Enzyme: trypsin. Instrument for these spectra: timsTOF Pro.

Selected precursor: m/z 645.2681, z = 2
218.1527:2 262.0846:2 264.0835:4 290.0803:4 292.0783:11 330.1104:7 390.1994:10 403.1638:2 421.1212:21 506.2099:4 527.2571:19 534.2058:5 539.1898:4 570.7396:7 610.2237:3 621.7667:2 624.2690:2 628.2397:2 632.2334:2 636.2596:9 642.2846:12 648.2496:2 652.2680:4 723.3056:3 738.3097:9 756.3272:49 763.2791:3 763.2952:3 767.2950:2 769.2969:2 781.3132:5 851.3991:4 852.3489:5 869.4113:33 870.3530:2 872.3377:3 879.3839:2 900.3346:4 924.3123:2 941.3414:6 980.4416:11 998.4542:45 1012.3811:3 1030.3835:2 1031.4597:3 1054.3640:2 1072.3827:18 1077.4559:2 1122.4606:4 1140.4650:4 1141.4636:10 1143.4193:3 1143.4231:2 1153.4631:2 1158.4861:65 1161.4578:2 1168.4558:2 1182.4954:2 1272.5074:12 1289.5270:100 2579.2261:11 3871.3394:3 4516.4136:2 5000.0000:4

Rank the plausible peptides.
MC[Carbamidomethyl]EINDHGDAK, probability 0.99

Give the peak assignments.
218.1527 y2, 390.1994 y4, 527.2571 y5, 642.2846 y6, 756.3272 y7, 869.4113 y8, 998.4542 y9, 1158.4861 y10, 292.0783 b2, 421.1212 b3, 534.2058 b4, 648.2496 b5, 763.2791 b6, 900.3346 b7, 1072.3827 b9, 1143.4193 b10, 624.2690 y6-18, 738.3097 y7-18, 851.3991 y8-18, 980.4416 y9-18, 1140.4650 y10-18, 1141.4636 y10-17, 570.7396 y10-18^2, 1054.3640 b9-18, 264.0835 a2, 506.2099 a4, 872.3377 a7, 636.2596 parent-18^2, 1289.5270 parent, 262.0846 int C[Carbamidomethyl]E-28, 290.0803 int C[Carbamidomethyl]E, 403.1638 int C[Carbamidomethyl]EI

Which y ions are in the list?
y2, y4, y5, y6, y7, y8, y9 and y10.